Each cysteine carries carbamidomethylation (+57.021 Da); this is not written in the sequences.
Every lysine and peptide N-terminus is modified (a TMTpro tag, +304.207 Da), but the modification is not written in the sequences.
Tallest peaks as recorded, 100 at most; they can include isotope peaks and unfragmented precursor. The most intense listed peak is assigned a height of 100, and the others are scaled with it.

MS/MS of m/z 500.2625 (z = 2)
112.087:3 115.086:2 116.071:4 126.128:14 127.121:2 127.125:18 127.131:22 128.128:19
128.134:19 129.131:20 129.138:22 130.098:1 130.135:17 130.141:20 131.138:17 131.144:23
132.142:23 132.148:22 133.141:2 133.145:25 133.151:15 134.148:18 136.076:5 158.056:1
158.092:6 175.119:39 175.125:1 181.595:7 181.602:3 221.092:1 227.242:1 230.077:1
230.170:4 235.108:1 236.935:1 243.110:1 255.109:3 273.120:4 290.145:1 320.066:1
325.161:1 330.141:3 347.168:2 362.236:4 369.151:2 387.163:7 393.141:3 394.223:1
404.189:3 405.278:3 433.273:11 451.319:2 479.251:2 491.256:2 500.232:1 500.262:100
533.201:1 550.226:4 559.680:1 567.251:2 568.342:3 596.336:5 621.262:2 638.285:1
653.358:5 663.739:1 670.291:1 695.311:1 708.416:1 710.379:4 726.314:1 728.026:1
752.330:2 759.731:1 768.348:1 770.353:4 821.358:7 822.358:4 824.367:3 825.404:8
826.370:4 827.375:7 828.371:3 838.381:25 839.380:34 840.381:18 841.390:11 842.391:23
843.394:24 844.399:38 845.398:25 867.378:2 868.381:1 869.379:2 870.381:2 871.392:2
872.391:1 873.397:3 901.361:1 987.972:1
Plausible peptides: {"GAYGGDR": "high, 99%"}
Modified residues: only the fixed ones
Chemical formula: C36[13C]7H67N11[15N]2O14
Monoisotopic mass: 998.5106 Da
Precursor error: -0.2 ppm
Protein's organism: Mus musculus
Measured neutral mass: 998.510 Da
Residues the ladder does not order: none
Assigned peaks:
  500.262 precursor^2+
  175.119 y1
  133.145 tag reporter
  132.142 tag reporter
  131.144 tag reporter
  129.138 tag reporter
  132.148 tag reporter
  127.131 tag reporter
  129.131 tag reporter
  130.141 tag reporter
  128.134 tag reporter
  128.128 tag reporter
  127.125 tag reporter
  134.148 tag reporter
  131.138 tag reporter
  130.135 tag reporter
  133.151 tag reporter
  126.128 tag reporter
  433.273 b2
  825.404 b6
  387.163 y4-NH3
  158.092 y1-NH3
  136.076 imm(Y)
  596.336 b3
  653.358 b4
  550.226 y5-NH3
  710.379 b5
  273.120 y2-NH3
  362.236 b1
  330.141 y3-NH3
  112.087 imm(R-NH3)
  568.342 a3
  404.189 y4
  393.141 internal YGGD
  405.278 a2
  491.256 precursor-H2O^2+
  133.141 tag reporter
  621.262 y6-NH3
  567.251 y5
  127.121 tag reporter
  347.168 y3
  290.145 y2
  638.285 y6
  230.077 internal GGD

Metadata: Source organism: Mus musculus. Experimental condition: material: liver; mixed channels: liver from 8 mouse strains (129S1/SvImJ, A/J, C57BL/6J, CAST/EiJ, NOD/ShiLtJ, NZO/HlLtJ, PWK/PhJ, WSB/EiJ). Digested with trypsin. The instrument in this experiment was Orbitrap Eclipse; ions were fragmented by HCD.